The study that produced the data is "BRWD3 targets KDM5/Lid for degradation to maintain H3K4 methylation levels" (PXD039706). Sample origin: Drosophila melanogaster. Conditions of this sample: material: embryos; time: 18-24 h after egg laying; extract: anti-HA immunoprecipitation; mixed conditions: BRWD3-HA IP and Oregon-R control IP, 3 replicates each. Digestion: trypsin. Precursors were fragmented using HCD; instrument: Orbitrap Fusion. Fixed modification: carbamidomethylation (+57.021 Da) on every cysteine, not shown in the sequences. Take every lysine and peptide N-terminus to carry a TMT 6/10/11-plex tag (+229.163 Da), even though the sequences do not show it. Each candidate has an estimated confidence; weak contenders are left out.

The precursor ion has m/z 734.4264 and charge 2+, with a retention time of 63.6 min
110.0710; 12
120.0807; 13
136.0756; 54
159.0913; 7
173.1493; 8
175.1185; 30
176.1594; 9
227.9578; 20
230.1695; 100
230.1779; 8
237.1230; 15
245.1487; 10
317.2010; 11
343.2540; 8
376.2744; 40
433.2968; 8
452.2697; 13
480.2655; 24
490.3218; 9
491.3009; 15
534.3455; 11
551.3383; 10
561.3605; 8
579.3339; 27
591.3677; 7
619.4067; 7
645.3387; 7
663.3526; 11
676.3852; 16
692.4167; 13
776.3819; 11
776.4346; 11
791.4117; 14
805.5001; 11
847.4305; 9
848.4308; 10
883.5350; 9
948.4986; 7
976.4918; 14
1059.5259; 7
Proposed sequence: SYVLLGDDK
Assignment confidence: confident
Theoretical neutral mass: 1466.8386 Da | Precursor error: -0.3 ppm | Cleavages seen: 7 of 8 | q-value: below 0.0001 | Organism: Drosophila melanogaster | Residues the ladder does not order: G6-D7
Annotated peaks:
| m/z | ion |
|---|---|
| 376.2744 | y1+ |
| 491.3009 | y2+ |
| 663.3526 | y4+ |
| 776.4346 | y5+ |
| 317.2010 | b1+ |
| 480.2655 | b2+ |
| 579.3339 | b3+ |
| 692.4167 | b4+ |
| 805.5001 | b5+ |
| 645.3387 | y4-H2O+ |
| 452.2697 | a2+ |
| 551.3383 | a3+ |
| 136.0756 | imm. Y |
| 230.1695 | intact tag |